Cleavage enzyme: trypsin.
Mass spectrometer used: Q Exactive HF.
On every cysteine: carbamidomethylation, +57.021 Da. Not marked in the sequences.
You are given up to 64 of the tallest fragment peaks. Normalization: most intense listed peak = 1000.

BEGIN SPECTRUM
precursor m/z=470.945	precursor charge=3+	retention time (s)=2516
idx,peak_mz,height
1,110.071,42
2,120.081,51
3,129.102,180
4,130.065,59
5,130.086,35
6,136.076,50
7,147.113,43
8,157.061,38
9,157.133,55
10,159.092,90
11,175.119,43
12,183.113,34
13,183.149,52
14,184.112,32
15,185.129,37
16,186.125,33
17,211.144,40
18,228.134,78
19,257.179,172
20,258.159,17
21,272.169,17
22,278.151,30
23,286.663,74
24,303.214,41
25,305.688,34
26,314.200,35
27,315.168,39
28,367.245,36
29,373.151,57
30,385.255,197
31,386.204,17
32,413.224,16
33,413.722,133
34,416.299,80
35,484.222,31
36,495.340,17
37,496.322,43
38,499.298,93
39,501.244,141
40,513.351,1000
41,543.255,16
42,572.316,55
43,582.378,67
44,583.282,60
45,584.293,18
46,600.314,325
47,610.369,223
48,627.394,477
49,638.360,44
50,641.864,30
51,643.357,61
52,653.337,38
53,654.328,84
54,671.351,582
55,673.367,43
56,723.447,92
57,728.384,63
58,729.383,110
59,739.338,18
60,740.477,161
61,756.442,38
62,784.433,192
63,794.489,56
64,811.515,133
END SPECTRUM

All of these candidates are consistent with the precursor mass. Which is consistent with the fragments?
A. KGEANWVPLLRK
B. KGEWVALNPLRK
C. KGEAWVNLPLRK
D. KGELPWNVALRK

Option: B; peptide: KGEWVALNPLRK. Matched b and y ions by option: 7 for A, 16 for B, 11 for C and 7 for D.

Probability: 99%
Explained peaks: 129.10 is y1-H2O+ | 130.09 is y1-NH3+ | 147.11 is y1+ | 157.13 is internal AL-CO | 159.09 is Imm-W | 183.15 is internal PL-CO | 185.13 is internal AL | 186.13 is b2+ | 211.14 is internal PL | 228.13 is internal LN | 257.18 is y4++ | 303.21 is y2+ | 305.69 is y5-NH3++ | 314.20 is y5++ | 315.17 is b3+ | 367.25 is internal PLR | 373.15 is internal GEW | 416.30 is y3+ | 484.22 is b4-NH3+ | 495.34 is y4-H2O+ | 496.32 is y4-NH3+ | 501.24 is b4+ | 513.35 is y4+ | 572.32 is a5+ | 583.28 is b5-NH3+ | 600.31 is b5+ | 610.37 is y5-NH3+ | 627.39 is y5+ | 641.86 is y11++ | 643.36 is a6+ | 653.34 is b6-H2O+ | 654.33 is b6-NH3+ | 671.35 is b6+ | 723.45 is y6-NH3+ | 740.48 is y6+ | 756.44 is a7+ | 784.43 is b7+ | 794.49 is y7-NH3+ | 811.52 is y7+